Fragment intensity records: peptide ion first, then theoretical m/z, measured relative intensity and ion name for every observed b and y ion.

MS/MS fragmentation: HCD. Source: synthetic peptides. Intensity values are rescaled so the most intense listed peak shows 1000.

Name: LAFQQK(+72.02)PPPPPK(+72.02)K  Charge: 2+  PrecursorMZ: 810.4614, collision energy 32
[147.113,162] y1; [185.128,120] b2; [347.229,111] y2; [416.750,97] y7^2+; [444.282,195] y3
[460.255,81] b4; [516.808,35] y8^2+; [541.334,261] y4; [588.314,115] b5; [638.387,837] y5
[718.401,26] y11^2+; [735.440,292] y6; [788.430,278] b6; [832.493,1000] y7; [1032.609,35] y8
[1160.667,27] y9; [1176.641,12] b10; [1435.794,20] y11

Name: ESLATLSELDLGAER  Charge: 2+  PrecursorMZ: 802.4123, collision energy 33
[175.119,108] y1; [217.082,141] b2; [304.162,31] y2; [330.166,146] b3; [375.199,36] y3
[401.203,44] b4; [432.220,130] y4; [502.251,32] b5; [545.304,412] y5; [615.335,9] b6
[660.331,207] y6; [773.415,250] y7; [902.458,246] y8; [989.490,1000] y9; [1102.574,502] y10
[1203.622,581] y11; [1274.659,314] y12; [1387.743,30] y13

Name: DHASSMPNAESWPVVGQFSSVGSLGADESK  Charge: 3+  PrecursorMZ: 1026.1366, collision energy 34
[147.113,418] y1; [234.145,416] y2; [253.093,515] b2; [324.130,237] b3; [363.187,134] y3
[411.162,203] b4; [478.214,203] y4; [549.251,184] y5; [606.273,521] y6; [629.235,499] b6
[719.357,224] y7; [806.389,259] y8; [840.331,163] b8; [863.411,1000] y9; [911.368,330] b9
[962.479,315] y10; [1040.410,227] b10; [1049.511,204] y11; [1127.442,385] b11; [1136.543,436] y12
[1283.611,148] y13; [1313.521,230] b12

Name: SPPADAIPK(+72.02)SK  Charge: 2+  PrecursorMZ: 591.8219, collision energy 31
[147.113,129] y1; [185.092,668] b2; [234.145,124] y2; [282.145,97] b3; [353.182,64] b4
[434.261,3] y3; [468.209,9] b5; [499.779,97] y9^2+; [531.314,1000] y4; [548.306,516] y10^2+
[644.398,76] y5; [652.330,79] b7; [715.435,131] y6; [749.383,29] b8; [830.462,156] y7
[901.499,171] y8; [998.552,727] y9; [1036.531,3] b10

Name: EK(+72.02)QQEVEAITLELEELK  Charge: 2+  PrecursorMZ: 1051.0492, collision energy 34
[147.113,1000] y1; [260.197,248] y2; [330.166,660] b2; [389.239,210] y3; [458.225,305] b3
[518.282,265] y4; [586.283,192] b4; [631.366,387] y5; [760.409,269] y6; [873.493,145] y7
[974.540,692] y8; [1087.625,174] y9; [1158.662,366] y10; [1287.704,402] y11; [1470.732,154] b12

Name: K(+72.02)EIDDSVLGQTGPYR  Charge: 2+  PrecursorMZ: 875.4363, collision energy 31
[175.119,914] y1; [330.166,1000] b2; [338.182,29] y2; [435.235,48] y3; [443.250,277] b3
[492.257,386] y4; [558.277,144] b4; [593.304,144] y5; [673.304,216] b5; [760.336,17] b6
[778.384,257] y7; [788.380,60] b14^2+; [891.468,180] y8; [990.537,497] y9; [1077.569,208] y10
[1192.596,187] y11; [1258.616,28] b11; [1307.623,569] y12; [1420.707,583] y13; [1549.749,185] y14

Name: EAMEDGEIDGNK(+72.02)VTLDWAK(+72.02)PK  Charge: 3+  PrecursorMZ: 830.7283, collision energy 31
[147.113,369] y1; [201.087,345] b2; [244.166,1000] y2; [332.127,120] b3; [444.282,694] y3
[461.170,63] b4; [515.319,214] y4; [576.197,113] b5; [633.218,59] b6; [665.374,17] y10^2+
[681.280,143] b12^2+; [701.398,246] y5; [762.261,275] b7; [781.338,73] b14^2+; [808.420,59] y13^2+
[816.425,514] y6; [875.345,88] b8; [929.509,394] y7; [990.372,62] b9; [1023.952,27] b18^2+
[1030.557,953] y8; [1129.625,275] y9; [1161.436,104] b11; [1329.741,21] y10; [1361.553,16] b12

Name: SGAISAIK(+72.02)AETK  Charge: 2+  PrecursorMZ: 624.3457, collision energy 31
[145.061,401] b2; [147.113,947] y1; [216.098,1000] b3; [248.160,199] y2; [329.182,134] b4
[377.203,66] y3; [416.214,54] b5; [436.248,6] b9^2+; [448.240,198] y4; [487.251,85] b6
[516.800,13] y9^2+; [551.293,44] b11^2+; [552.319,7] y10^2+; [600.335,31] b7; [648.356,217] y5
[761.440,148] y6; [832.477,169] y7; [919.509,471] y8

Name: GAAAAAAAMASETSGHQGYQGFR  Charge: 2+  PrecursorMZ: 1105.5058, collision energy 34
[129.066,68] b2; [175.119,230] y1; [200.103,506] b3; [271.140,720] b4; [322.187,77] y2
[342.177,847] b5; [379.209,90] y3; [413.214,1000] b6; [484.251,778] b7; [507.267,80] y4
[555.289,346] b8; [686.329,134] b9; [727.352,358] y6; [762.845,90] y14^2+; [855.411,342] y7
[992.470,207] y8; [1049.491,431] y9; [1136.523,375] y10; [1237.571,604] y11; [1366.613,289] y12
[1453.646,760] y13; [1524.683,820] y14; [1655.723,675] y15; [1726.760,547] y16; [1797.797,402] y17
[1868.834,216] y18